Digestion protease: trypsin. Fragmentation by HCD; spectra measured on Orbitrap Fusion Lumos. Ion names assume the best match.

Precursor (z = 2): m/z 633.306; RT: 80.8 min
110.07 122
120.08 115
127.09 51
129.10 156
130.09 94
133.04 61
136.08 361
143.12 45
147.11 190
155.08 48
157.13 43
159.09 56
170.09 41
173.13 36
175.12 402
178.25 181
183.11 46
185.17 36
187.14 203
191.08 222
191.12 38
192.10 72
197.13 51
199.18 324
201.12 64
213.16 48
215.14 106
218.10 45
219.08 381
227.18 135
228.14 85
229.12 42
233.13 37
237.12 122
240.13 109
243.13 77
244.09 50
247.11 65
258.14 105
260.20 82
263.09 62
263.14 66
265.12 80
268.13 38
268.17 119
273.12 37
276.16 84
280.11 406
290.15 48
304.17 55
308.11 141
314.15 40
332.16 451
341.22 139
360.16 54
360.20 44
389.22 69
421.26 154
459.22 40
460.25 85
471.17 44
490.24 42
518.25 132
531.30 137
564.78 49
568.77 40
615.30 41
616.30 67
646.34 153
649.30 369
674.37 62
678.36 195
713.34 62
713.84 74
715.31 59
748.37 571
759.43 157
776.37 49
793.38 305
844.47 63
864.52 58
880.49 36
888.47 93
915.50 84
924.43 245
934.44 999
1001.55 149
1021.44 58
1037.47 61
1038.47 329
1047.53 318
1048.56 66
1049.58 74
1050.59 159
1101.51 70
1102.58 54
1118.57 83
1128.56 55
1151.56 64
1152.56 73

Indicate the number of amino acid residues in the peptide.
A total of 10 residues.

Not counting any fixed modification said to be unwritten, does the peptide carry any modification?
Yep: oxidation on M1.

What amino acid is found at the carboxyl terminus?
Arginine, symbol R.

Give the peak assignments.
175.12 → y1+ +R
290.15 → y2+ +D
389.22 → y3+ +V
649.30 → y5+ +ME
934.44 → y7+ +WV
1047.53 → y8+ +L
1118.57 → y9+ +A
219.08 → b2+ +M[Oxidation]A
332.16 → b3+ +L
518.25 → b4+ +W
748.37 → b6+ +VM
273.12 → y2-NH3+
459.22 → y7-NH3++
155.08 → b2-CH4SO+
268.17 → b3-CH4SO+
314.15 → b3-H2O+
191.08 → a2+
304.17 → a3+
159.09 → imm(W)

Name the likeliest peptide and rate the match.
M[Oxidation]ALWVMEVDR
Reliability: 99%
Other candidates: none close
Likely co-fragmented peptide: YTLELDGVDLK, 2+, precursor 633.33. Ions: y1+ 147.11, y2+ 260.20, b2+ 265.12, y6+ 646.34, y7+ 759.43, y8+ 888.47, y9+ 1001.55